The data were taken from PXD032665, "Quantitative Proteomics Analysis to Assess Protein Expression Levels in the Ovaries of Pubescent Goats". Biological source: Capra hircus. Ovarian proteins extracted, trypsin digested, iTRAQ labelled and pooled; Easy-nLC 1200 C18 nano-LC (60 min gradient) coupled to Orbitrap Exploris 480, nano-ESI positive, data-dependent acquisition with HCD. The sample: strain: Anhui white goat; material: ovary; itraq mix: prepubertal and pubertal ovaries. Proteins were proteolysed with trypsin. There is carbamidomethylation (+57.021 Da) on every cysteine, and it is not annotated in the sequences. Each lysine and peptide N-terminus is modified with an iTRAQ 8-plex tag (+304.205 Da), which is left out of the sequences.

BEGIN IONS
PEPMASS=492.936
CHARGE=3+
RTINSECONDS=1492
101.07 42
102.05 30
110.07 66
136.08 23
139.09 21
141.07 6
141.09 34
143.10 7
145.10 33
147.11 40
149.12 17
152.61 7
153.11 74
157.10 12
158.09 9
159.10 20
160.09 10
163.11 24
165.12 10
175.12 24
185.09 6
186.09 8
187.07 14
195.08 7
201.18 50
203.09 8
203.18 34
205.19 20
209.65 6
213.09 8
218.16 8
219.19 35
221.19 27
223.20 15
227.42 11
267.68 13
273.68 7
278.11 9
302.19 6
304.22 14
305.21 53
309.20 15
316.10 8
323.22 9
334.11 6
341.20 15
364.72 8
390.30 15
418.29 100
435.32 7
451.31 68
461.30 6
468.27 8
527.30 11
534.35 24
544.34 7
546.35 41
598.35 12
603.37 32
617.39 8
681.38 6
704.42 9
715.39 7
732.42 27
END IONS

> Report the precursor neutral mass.
1475.786 Da, where the mass equals 3 times (m/z − 1.00728).

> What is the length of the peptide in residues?
Residue count: 7.

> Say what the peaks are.
451.31 → y1 +K
598.35 → y2 +M(ox)
418.29 → b1 +L
546.35 → b2 +Q
603.37 → b3 +G
732.42 → b4 +E
534.35 → y2-CH4SO
715.39 → b4-NH3
390.30 → a1
704.42 → a4
101.07 → Q immonium
102.05 → E immonium
305.21 → intact tag

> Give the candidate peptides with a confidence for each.
LQGEM(ox)M(ox)K 99%